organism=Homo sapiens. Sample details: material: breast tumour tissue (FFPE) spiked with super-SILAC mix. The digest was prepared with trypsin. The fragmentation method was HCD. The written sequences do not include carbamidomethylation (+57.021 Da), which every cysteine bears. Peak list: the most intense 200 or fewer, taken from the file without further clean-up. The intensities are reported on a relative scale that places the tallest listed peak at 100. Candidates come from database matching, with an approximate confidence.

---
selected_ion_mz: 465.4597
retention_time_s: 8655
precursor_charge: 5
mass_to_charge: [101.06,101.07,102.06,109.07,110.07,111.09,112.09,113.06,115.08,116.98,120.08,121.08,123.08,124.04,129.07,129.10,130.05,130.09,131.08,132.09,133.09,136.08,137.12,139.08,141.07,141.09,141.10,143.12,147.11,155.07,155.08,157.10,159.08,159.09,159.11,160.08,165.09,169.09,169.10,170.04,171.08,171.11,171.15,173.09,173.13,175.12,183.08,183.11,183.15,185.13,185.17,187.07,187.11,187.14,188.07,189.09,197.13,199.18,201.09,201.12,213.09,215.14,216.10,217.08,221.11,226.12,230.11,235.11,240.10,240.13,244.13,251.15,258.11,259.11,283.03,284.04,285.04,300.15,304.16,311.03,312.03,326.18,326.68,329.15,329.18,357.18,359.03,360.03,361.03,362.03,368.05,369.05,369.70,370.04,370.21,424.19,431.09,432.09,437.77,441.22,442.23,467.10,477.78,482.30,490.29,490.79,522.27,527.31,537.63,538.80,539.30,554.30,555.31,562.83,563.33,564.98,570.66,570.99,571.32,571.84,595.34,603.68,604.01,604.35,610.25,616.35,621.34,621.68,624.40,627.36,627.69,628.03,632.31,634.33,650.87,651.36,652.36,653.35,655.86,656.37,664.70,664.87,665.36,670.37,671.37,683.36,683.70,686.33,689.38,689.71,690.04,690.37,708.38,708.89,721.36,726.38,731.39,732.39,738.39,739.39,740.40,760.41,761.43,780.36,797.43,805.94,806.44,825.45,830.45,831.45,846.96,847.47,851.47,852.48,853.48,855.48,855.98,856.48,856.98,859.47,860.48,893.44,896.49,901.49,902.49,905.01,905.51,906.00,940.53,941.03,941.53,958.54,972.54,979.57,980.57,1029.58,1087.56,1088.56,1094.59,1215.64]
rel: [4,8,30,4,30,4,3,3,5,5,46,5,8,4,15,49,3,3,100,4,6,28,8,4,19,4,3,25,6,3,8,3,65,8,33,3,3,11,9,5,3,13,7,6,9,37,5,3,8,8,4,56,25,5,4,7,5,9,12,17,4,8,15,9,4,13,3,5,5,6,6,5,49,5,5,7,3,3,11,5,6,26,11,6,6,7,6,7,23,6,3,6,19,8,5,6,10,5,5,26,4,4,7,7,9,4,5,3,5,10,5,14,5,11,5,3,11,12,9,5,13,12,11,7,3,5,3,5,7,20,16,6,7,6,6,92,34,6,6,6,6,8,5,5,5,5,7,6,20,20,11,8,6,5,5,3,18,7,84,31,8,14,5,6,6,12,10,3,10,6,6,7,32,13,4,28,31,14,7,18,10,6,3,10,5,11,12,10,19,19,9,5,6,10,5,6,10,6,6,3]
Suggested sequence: VSAGEAVVNRVFDKLSPLHER 0.99
Modifications: none; Molecular formula: C102H167N31O31; Calculated mass: 2322.2444 Da; Error: +7.6 ppm; Matched intensity: 68%; Cleavages seen: 17 of 20; Order taken from the database: V1-S2, N9-V11
Fragment ions: 175.12 y1 +R, 304.16 y2 +E, 441.22 y3 +H, 221.11 y3(2+), 554.30 y4 +L, 651.36 y5 +P, 326.18 y5(2+), 738.39 y6 +S, 369.70 y6(2+), 851.47 y7 +L, 979.57 y8 +K, 490.29 y8(2+), 1094.59 y9 +D, 621.34 y10(2+) +F, 805.94 y13(2+) +NRV, 537.63 y13(3+), 855.48 y14(2+) +V, 570.66 y14(3+), 905.01 y15(2+) +V, 603.68 y15(3+), 940.53 y16(2+) +A, 627.36 y16(3+), 670.37 y17(3+) +E, 689.38 y18(3+) +G, 187.11 b2 +VS, 424.19 y3-NH3, 634.33 y5-NH3, 721.36 y6-NH3, 538.80 y9-H2O(2+), 797.43 y13-NH3(2+), 846.96 y14-NH3(2+), 896.49 y15-NH3(2+), 169.10 b2-H2O, 240.13 b3-H2O, 159.11 a2, 101.07 internal-AG-CO, 129.07 internal-AG, 131.08 internal-SA-CO, 141.07 internal-SA-H2O, 143.12 internal-AV-CO, 159.08 internal-SA, 171.11 internal-AV, 173.09 internal-EA-CO, 173.13 internal-LS-CO, 183.08 internal-EA-H2O, 183.11 internal-LS-H2O, 187.07 internal-GE, 201.09 internal-EA, 201.12 internal-LS, 216.10 internal-SAG, 240.10 internal-AGE-H2O, 244.13 internal-DK, 251.15 internal-LH, 258.11 internal-AGE, 300.15 internal-EAV, 329.15 internal-AGEA, 357.18 internal-GEAV, 102.06 E immonium, 110.07 H immonium, 112.09 R-NH3 immonium, 120.08 F immonium, 121.08 F immonium 13C, 132.09 internal-SA-CO 13C, 160.08 internal-SA 13C, 188.07 internal-GE 13C, 259.11 internal-AGE 13C, 326.68 y5(2+) 13C, 442.23 y3 13C, 490.79 y8(2+) 13C, 539.30 y9-H2O(2+) 13C, 555.31 y4 13C, 570.99 y14(3+) 13C, 571.32 y14(3+) 13C2, 604.01 y15(3+) 13C, 604.35 y15(3+) 13C2, 627.69 y16(3+) 13C, 628.03 y16(3+) 13C2, 652.36 y5 13C, 689.71 y18(3+) 13C, 690.04 y18(3+) 13C2, 690.37 y18(3+) 13C3, 739.39 y6 13C, 740.40 y6 13C2, 806.44 y13(2+) 13C, 847.47 y14-NH3(2+) 13C, 852.48 y7 13C, 853.48 y7 13C2, 855.98 y14(2+) 13C, 856.48 y14(2+) 13C2, 856.98 y14(2+) 13C3, 905.51 y15(2+) 13C, 906.00 y15(2+) 13C2, 941.03 y16(2+) 13C, 941.53 y16(2+) 13C2